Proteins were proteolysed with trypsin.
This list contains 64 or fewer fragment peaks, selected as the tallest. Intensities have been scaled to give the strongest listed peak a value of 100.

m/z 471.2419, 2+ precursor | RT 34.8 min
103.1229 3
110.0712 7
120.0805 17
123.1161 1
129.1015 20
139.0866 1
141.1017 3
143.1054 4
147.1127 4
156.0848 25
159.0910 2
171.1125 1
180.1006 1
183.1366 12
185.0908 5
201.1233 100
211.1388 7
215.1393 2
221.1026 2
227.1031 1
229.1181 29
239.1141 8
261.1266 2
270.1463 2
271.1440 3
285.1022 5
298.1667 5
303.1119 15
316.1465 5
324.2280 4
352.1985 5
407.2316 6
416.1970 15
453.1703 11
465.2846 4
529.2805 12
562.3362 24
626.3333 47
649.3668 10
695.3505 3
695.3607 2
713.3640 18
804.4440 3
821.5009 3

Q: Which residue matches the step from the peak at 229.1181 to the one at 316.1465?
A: It works out to 87.0284, which fits serine (S) (residue mass 87.0320).

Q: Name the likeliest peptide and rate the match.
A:
- DLSPLLM(+15.99)H	high

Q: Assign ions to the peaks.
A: [(201.1233, "a2"), (626.3333, "y5"), (229.1181, "b2"), (562.3362, "y5-CH4SO"), (713.3640, "y6"), (303.1119, "y2"), (416.1970, "y3"), (529.2805, "y4"), (649.3668, "y6-CH4SO"), (239.1141, "y2-CH4SO"), (110.0712, "Imm-H"), (352.1985, "y3-CH4SO"), (285.1022, "y2-H2O"), (316.1465, "b3"), (185.0908, "internal SP"), (465.2846, "y4-CH4SO"), (324.2280, "internal PLL"), (695.3505, "y6-H2O"), (261.1266, "internal LM(+15.99)")]

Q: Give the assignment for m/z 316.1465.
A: The ion b3 accounts for m/z 316.1465: the first 3 residues (DLS), charge 1+.

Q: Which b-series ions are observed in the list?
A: b2 and b3.